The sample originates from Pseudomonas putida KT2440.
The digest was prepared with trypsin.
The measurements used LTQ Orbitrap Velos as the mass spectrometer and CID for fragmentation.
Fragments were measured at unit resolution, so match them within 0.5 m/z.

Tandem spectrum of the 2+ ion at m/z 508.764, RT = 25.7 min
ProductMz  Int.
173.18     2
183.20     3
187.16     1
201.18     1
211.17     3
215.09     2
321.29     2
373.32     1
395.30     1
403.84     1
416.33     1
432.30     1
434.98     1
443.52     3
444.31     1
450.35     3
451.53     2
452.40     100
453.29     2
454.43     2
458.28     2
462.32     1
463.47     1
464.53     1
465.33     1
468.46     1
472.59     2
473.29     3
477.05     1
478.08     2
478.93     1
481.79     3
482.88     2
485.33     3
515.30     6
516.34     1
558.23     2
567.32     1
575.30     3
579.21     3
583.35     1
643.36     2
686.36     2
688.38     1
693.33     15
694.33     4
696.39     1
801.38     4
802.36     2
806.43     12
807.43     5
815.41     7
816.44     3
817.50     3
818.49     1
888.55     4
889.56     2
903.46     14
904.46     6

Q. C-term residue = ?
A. Lysine, symbol K.

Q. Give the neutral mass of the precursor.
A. 1015.513 Da, where the mass equals 2 times (m/z − 1.00728).

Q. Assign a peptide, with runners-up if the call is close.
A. IPLNEESSK (confident, 99%)

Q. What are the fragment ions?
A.
ion	m/z
a2	183.20
b2	211.17
y4	450.35
y8(2+)	452.40
y5	579.21
y6	693.33
y6 13C	694.33
y7	806.43
y7 13C	807.43
y8	903.46
y8 13C	904.46

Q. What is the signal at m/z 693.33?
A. m/z 693.33 is assigned as y6, that is, the last 6 residues (NEESSK), charge 1+.